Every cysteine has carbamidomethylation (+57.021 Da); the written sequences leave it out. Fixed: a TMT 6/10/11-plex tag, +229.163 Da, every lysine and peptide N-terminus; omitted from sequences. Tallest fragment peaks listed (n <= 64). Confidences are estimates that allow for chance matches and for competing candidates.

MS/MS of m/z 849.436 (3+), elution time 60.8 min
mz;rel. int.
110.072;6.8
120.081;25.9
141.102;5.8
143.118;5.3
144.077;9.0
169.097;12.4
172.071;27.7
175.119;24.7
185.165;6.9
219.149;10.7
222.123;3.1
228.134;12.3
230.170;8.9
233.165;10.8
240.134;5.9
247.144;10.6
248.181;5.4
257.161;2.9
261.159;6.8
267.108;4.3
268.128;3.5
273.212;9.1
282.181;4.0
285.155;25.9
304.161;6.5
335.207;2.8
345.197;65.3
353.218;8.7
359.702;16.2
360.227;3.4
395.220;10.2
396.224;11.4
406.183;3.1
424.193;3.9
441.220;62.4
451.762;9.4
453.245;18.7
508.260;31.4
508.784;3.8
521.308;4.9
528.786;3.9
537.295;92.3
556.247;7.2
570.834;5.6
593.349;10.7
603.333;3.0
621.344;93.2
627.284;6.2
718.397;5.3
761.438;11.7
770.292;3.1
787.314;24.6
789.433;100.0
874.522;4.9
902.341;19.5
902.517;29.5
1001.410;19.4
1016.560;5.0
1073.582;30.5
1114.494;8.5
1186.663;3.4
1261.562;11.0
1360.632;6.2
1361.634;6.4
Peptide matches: {"N(deam)YLPAINGIVFLVDCADHER": "99%"}
Chemical formula: C111[13C]4H177N28[15N]O34S
Calculated mass: 2545.2838 Da
Share of listed intensity explained: 80%
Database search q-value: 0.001
Protein's organism: Mus musculus
Residues the ladder does not order: none
Explained peaks:
* 789.433 = b5
* 621.344 = b3
* 345.197 = b1
* 441.220 = y3
* 508.260 = b2
* 1073.582 = b8
* 902.517 = b6
* 172.071 = internal NG
* 120.081 = Imm-F
* 285.155 = internal ING
* 175.119 = y1
* 787.314 = y6
* 902.341 = y7
* 1001.410 = y8
* 453.245 = internal PAING
* 169.097 = internal PA
* 228.134 = internal IN
* 761.438 = a5
* 396.224 = internal PAIN
* 1261.562 = y10
* 233.165 = internal FL-CO
* 593.349 = a3
* 219.149 = internal VF-CO
* 247.144 = internal VF
* 144.077 = internal NG-CO
* 230.170 = intact tag
* 1114.494 = y9
* 556.247 = y4
* 110.072 = Imm-H
* 261.159 = internal FL
* 304.161 = y2
* 1361.634 = y11 isotope
* 627.284 = y5
* 1360.632 = y11
* 141.102 = internal PA-CO
* 718.397 = b4
* 1016.560 = b7
* 874.522 = a6
* 267.108 = internal HE
* 282.181 = internal LPA
* 424.193 = y3-NH3
* 1186.663 = b9
* 360.227 = internal IVF
* 770.292 = y6-NH3
* 603.333 = b3-H2O

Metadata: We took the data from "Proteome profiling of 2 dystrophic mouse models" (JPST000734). Derived from Mus musculus. Sample details: strain: C57BL/6 background; material: tibialis anterior muscle; health: mixed: healthy and Duchenne muscular dystrophy models; time: 16 weeks of age; multiplexed genotypes: wild type, mdx, mdx52 (3 mice each); fraction: IEF fraction 16. Digested with trypsin. Measured on Q Exactive (HCD).